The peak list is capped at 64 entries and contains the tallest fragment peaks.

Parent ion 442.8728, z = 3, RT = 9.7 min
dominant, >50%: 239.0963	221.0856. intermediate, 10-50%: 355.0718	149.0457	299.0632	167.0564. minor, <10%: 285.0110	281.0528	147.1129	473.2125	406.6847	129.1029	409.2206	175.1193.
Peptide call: SDRNVDSGSSFR
Confidence: fairly confident, 90%
Modifications: none; Elemental formula: C52H83N19O22; Error: +0.4 ppm; Share of listed intensity explained: 1%; Backbone bonds with an ion: 3 of 11; Observed mass: 1325.597 Da
Peak labels: 175.12 is y1; 409.22 is y3; 473.21 is b4

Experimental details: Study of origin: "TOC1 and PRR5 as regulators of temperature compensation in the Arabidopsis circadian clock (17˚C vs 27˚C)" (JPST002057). Source species: Arabidopsis thaliana. The peptides result from digestion with trypsin. Recorded with HCD fragmentation (instrument: Orbitrap Exploris 480).